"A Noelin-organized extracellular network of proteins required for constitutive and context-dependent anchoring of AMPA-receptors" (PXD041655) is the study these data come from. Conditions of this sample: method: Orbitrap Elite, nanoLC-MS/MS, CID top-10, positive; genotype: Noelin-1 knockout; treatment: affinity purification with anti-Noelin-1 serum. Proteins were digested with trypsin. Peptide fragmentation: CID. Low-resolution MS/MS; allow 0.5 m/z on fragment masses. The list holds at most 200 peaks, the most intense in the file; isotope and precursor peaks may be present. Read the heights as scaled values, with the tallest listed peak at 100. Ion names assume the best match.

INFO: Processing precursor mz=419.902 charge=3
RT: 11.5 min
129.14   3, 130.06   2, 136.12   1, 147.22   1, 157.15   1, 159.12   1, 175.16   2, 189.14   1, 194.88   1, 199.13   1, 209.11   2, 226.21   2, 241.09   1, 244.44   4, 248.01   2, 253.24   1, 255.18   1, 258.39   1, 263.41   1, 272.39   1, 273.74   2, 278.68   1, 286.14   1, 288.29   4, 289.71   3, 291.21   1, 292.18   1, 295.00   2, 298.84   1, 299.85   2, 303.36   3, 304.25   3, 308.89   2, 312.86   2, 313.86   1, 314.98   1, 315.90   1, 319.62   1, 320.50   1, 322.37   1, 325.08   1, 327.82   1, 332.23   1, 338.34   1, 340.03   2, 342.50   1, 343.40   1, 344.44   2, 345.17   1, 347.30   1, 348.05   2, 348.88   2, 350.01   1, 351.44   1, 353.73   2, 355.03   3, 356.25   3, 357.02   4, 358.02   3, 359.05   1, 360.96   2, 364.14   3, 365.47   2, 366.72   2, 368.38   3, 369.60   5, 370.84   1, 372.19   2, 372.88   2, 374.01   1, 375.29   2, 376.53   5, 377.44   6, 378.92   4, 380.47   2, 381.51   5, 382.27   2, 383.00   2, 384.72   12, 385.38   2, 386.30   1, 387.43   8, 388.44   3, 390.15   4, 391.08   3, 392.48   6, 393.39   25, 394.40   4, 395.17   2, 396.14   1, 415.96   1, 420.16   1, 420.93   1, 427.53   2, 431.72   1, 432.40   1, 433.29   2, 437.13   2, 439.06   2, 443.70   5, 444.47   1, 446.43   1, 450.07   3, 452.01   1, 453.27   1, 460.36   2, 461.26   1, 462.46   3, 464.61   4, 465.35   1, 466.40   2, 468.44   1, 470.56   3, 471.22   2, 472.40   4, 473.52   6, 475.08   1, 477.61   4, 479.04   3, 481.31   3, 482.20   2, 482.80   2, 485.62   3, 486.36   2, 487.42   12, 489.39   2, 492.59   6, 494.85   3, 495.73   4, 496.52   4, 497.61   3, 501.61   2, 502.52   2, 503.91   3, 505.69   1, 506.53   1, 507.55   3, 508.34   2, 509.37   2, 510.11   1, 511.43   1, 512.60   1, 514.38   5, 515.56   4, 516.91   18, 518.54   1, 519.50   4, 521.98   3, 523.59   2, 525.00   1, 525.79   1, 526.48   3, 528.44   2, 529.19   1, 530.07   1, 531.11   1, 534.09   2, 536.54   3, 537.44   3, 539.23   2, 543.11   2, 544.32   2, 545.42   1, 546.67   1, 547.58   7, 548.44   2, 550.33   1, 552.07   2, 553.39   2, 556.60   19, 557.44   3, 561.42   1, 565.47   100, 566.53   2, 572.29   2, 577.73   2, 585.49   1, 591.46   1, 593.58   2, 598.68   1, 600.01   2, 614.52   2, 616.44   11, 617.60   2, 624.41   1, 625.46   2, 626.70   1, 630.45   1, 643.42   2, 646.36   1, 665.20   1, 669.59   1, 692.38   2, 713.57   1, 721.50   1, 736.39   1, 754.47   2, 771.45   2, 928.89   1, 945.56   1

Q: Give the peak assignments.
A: 303.36 = y2 +RK, 487.42 = y4 +AL, 616.44 = y5 +E, 516.91 = y10^2, 565.47 = y11^2 +P, 226.21 = b2 +KP, 514.38 = b6, 771.45 = b8 +QE, 556.60 = b11^2 or y11-H2O^2, 617.60 = y5 iso1

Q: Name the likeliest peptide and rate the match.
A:
* KPSGGSQEALRK, 99%

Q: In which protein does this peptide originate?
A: Small G protein signaling modulator 2 (Sgsm2, Q80U12, Mus musculus), residues 100 to 111.

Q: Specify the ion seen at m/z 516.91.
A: m/z 516.91 is assigned as y10^2, that is, the last 10 residues (SGGSQEALRK), charge 2+.

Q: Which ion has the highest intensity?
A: Identity of m/z 565.47: y11^2 - the last 11 residues (PSGGSQEALRK), charge 2+.